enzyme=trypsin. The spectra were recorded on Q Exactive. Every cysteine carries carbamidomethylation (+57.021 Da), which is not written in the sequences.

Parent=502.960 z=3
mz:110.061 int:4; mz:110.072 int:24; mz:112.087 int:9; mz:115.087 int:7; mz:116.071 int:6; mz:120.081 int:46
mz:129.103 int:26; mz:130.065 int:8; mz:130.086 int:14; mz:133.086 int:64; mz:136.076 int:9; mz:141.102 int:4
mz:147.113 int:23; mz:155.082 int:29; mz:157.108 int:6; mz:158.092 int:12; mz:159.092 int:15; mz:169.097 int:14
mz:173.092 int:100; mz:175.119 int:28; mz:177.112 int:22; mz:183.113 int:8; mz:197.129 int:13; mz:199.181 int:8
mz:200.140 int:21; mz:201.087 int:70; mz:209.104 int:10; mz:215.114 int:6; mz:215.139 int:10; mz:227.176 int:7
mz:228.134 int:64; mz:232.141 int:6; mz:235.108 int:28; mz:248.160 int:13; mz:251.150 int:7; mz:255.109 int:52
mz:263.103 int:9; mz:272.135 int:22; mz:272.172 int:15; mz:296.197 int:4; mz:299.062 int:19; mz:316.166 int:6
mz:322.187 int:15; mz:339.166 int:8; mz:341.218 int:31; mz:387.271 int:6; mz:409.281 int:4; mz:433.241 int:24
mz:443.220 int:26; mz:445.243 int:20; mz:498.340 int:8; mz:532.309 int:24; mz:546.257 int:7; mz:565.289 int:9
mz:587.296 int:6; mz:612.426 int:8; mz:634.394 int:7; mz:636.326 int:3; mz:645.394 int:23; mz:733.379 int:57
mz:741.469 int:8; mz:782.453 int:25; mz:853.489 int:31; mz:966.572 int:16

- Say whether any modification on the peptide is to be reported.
  No modification to report.

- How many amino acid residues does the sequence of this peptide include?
  15 residues.

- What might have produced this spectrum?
  AELNLLAHLVGGATK
Match confidence: 0.99

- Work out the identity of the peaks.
  110.07,imm(H)
116.07,y2-NH3(2+)
129.10,y1-H2O
130.09,y1-NH3
147.11,y1
173.09,a2
201.09,b2
248.16,y2
322.19,internal-LAH
341.22,internal-LNL
433.24,y5
532.31,y6
645.39,y7
782.45,y8
853.49,y9
966.57,y10

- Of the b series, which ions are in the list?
  b2.

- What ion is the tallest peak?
  m/z 173.092: a2, the first 2 residues (AE), charge 1+, minus CO.

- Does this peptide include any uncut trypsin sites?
  Missed sites: 0.

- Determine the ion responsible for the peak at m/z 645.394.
  m/z 645.394 corresponds to y7, i.e. the last 7 residues (LVGGATK), charge 1+.